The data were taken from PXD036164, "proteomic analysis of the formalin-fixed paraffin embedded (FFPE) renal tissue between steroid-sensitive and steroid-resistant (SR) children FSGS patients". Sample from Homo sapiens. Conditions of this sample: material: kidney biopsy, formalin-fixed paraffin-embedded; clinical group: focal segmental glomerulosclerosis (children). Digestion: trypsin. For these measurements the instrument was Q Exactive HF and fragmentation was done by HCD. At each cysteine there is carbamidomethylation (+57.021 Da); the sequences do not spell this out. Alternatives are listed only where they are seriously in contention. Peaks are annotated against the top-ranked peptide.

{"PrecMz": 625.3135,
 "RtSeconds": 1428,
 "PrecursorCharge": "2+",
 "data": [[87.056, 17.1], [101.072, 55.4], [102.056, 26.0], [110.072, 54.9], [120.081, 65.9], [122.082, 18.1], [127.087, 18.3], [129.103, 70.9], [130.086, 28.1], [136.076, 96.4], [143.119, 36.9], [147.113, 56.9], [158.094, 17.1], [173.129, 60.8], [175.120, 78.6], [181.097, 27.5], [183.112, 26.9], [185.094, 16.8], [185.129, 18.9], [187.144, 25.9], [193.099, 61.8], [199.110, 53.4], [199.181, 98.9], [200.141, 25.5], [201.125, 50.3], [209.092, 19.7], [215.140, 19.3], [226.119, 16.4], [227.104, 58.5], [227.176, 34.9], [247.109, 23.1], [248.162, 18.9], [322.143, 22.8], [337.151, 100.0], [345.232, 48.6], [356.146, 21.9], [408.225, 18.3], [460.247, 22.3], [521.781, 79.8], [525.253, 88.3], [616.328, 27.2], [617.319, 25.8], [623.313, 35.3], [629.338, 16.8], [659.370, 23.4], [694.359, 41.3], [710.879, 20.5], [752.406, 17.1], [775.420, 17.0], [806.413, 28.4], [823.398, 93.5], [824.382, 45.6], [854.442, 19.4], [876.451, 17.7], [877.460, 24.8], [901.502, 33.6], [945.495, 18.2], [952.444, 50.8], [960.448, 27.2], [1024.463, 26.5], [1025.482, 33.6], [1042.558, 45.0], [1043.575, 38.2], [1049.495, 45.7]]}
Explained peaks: imm. Y (136.076) | y(7) (823.398) | y(9) 2+ (525.253) | y(1) (175.120) | a(2) (173.129) | y(8) (952.444) | b(2) (201.125) | y(9) (1049.495) | y(6) (694.359) | y(5) (623.313) | b(2)-H2O (183.112) | imm. E (102.056) | y(4) (460.247) | int(PEE) (356.146) | y(1)-NH3 (158.094)
Possible identities:
1) LSPEEAYDLGR: very high
Mods: none; Explained intensity: 31%; Protein: Proteasome subunit beta type-8 (PSMB8, P28062); Protein positions: 219-229; Organism: Homo sapiens; Precursor neutral mass: 1248.612 Da; Order not fixed by the main ion series: L1-S2, D8-G10